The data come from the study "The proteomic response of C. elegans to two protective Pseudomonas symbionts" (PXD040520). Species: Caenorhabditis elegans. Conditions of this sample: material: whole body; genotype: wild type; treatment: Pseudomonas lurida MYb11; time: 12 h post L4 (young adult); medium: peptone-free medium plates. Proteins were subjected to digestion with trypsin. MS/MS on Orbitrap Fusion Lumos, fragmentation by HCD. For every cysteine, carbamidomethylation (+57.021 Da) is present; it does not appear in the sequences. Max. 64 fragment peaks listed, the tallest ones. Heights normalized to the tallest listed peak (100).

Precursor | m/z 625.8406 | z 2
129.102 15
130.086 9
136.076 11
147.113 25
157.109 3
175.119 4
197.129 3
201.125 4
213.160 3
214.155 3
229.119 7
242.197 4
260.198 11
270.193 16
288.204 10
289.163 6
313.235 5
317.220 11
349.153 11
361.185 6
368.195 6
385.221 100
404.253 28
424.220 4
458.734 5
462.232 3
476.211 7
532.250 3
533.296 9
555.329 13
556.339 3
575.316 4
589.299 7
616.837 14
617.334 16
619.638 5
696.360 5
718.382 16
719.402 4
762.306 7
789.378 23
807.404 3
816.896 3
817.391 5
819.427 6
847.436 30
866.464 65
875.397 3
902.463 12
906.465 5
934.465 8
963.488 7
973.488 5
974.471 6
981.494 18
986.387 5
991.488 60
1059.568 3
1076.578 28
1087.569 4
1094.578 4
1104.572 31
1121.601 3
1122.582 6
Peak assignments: [(147.113, "y1 +K"), (260.198, "y2 +L"), (317.220, "y3 +G"), (404.253, "y4 +S"), (533.296, "y5 +E"), (696.360, "y6 +Y"), (866.464, "y8 +GL"), (981.494, "y9 +N[+0.9840]"), (1094.578, "y10 +L"), (270.193, "b2 +RL"), (385.221, "b3 +N[+0.9840]"), (555.329, "b5 +GL"), (847.436, "b7 +YE"), (424.220, "b7(2+)"), (934.465, "b8 +S"), (991.488, "b9 +G"), (1104.572, "b10 +L"), (129.102, "y1-H2O"), (130.086, "y1-NH3"), (963.488, "y9-H2O"), (368.195, "b3-NH3"), (458.734, "b8-H2O(2+)"), (974.471, "b9-NH3"), (242.197, "a2"), (1076.578, "a10"), (616.837, "parent-H2O(2+)"), (617.334, "parent-NH3(2+)"), (201.125, "LN[+0.9840]-CO internal"), (229.119, "LN[+0.9840] internal"), (136.076, "imm(Y)")]
Top candidate: RLN[+0.9840]GLYESGLK, probability 99%
Modifications: deamidation on N3 | Molecular formula: C55H91N15O18 | Precursor mass error: -0.0 ppm | Share of listed intensity explained: 74% | Bonds covered: 9 of 10 | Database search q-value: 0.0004 | Organism: Caenorhabditis elegans | Observed mass: 1249.667 Da